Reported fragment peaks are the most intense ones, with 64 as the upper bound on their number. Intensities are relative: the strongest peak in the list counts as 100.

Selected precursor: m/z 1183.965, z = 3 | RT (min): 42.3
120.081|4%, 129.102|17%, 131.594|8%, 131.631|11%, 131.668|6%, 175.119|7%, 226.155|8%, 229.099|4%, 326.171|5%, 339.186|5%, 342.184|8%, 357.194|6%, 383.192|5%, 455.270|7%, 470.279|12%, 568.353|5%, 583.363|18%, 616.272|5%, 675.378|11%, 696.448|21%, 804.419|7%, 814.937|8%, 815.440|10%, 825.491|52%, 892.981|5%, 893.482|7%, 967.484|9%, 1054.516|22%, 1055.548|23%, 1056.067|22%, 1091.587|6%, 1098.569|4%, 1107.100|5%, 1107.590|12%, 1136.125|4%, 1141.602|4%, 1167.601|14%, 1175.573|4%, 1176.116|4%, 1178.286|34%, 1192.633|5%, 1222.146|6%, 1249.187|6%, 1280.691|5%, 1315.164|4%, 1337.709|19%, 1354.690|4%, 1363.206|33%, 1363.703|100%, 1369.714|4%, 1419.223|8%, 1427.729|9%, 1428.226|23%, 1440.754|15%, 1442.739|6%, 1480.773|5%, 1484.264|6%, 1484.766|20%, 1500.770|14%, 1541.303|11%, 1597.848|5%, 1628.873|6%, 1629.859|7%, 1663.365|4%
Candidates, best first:
1. KPMLLLEPGENFAPVEGVKYGLLSYEGTSALAR (99%)
Mods: none | Calculated mass: 3548.8589 Da | Matched intensity: 76% | Bond coverage: 19 of 32 | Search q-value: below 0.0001 | Protein: Threonylcarbamoyl-AMP synthase (Amuc_0269, B2UMG3) | Position in protein: 250-282 | Taxon: Akkermansia muciniphila | Precursor neutral mass: 3548.873 Da | Residues the ladder does not order: K1-P2, P8-F12, P14-E16, G17-V18, G27-A32
Annotation:
120.081|4% imm(F), 129.102|17% unassigned, 131.594|8% unassigned, 131.631|11% unassigned, 131.668|6% unassigned, 175.119|7% y1, 226.155|8% b2, 229.099|4% int PM, 326.171|5% int PVE, 339.186|5% b3-H2O, 342.184|8% int PML, 357.194|6% b3, 383.192|5% int PVEG, 455.270|7% int PMLL, 470.279|12% b4, 568.353|5% int PMLLL, 583.363|18% b5, 616.272|5% int PGENFA, 675.378|11% y7, 696.448|21% b6, 804.419|7% y8, 814.937|8% y15²⁺, 815.440|10% y15²⁺ isotope, 825.491|52% b7, 892.981|5% y17²⁺, 893.482|7% y17²⁺ isotope, 967.484|9% y9, 1054.516|22% y10, 1055.548|23% unassigned, 1056.067|22% unassigned, 1091.587|6% b10-NH3, 1098.569|4% b20-NH3²⁺, 1107.100|5% b20²⁺, 1107.590|12% unassigned, 1136.125|4% unassigned, 1141.602|4% unassigned, 1167.601|14% y11, 1175.573|4% unassigned, 1176.116|4% unassigned, 1178.286|34% precursor-NH3³⁺, 1192.633|5% unassigned, 1222.146|6% unassigned, 1249.187|6% unassigned, 1280.691|5% y12, 1315.164|4% unassigned, 1337.709|19% y13, 1354.690|4% y26-NH3²⁺, 1363.206|33% y26²⁺, 1363.703|100% y26²⁺ isotope, 1369.714|4% b12, 1419.223|8% unassigned, 1427.729|9% y27²⁺, 1428.226|23% y27²⁺ isotope, 1440.754|15% b13, 1442.739|6% unassigned, 1480.773|5% unassigned, 1484.264|6% y28²⁺, 1484.766|20% y28²⁺ isotope, 1500.770|14% y14, 1541.303|11% unassigned, 1597.848|5% unassigned, 1628.873|6% y15, 1629.859|7% unassigned, 1663.365|4% unassigned

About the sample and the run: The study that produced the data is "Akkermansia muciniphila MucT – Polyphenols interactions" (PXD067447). Taxonomy: Akkermansia muciniphila ATCC BAA-835. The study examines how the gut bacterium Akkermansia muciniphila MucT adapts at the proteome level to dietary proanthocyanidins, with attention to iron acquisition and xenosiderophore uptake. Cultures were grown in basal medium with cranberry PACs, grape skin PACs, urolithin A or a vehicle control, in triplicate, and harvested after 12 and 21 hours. The sample: strain: MucT (ATCC BAA-835); material: cells; medium: basal medium; treatment: vehicle control; time: 21 h. The enzyme used for digestion was trypsin. For these measurements the instrument was Orbitrap Exploris 480 and fragmentation was done by HCD.